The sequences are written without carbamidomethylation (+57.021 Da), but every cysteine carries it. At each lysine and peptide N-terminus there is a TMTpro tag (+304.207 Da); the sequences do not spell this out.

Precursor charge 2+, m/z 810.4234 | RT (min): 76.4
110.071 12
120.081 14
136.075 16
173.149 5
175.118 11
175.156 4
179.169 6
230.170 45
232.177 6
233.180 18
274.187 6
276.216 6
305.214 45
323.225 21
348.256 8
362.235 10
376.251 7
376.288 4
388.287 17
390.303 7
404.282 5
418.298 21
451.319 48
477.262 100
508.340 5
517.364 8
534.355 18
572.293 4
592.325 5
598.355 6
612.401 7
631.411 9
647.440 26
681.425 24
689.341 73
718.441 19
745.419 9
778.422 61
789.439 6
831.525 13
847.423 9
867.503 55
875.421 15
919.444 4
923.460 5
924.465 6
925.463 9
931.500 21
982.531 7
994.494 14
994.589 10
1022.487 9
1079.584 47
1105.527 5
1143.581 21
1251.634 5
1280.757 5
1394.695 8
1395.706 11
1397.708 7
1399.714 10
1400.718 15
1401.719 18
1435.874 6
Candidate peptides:
1. GDPN[+0.9840]WFM[+15.9949]K	98%
Mass error: +0.7 ppm
Cleavages seen: 6 of 7
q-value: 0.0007
Source protein: Transgelin (TAGLN, Q01995)
Position in protein: 147-154
Taxon: Homo sapiens
Precursor neutral mass: 1618.832 Da
What each peak is:
110.071 12 none
120.081 14 imm. F
136.075 16 none
173.149 5 none
175.118 11 none
175.156 4 none
179.169 6 none
230.170 45 none
232.177 6 none
233.180 18 none
274.187 6 none
276.216 6 none
305.214 45 tag ion
323.225 21 none
348.256 8 none
362.235 10 b1+
376.251 7 none
376.288 4 none
388.287 17 none
390.303 7 none
404.282 5 none
418.298 21 none
451.319 48 y1+
477.262 100 b2+
508.340 5 none
517.364 8 none
534.355 18 y2-CH4SO+
572.293 4 y6++
592.325 5 none
598.355 6 y2+
612.401 7 none
631.411 9 none
647.440 26 none
681.425 24 y3-CH4SO+
689.341 73 b4+
718.441 19 none
745.419 9 y3+
778.422 61 prec-CH4SO++
789.439 6 none
831.525 13 none
847.423 9 a5+
867.503 55 y4-CH4SO+
875.421 15 b5+
919.444 4 none
923.460 5 none
924.465 6 none
925.463 9 none
931.500 21 y4+
982.531 7 y5-CH4SO+
994.494 14 a6+
994.589 10 none
1022.487 9 b6+
1079.584 47 y6-CH4SO+
1105.527 5 b7-CH4SO+
1143.581 21 y6+
1251.634 5 none
1280.757 5 none
1394.695 8 none
1395.706 11 none
1397.708 7 none
1399.714 10 none
1400.718 15 none
1401.719 18 none
1435.874 6 none

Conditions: Sampled organism(s): Homo sapiens. For digestion, trypsin was used. Data were collected with HCD fragmentation on Orbitrap Exploris 480.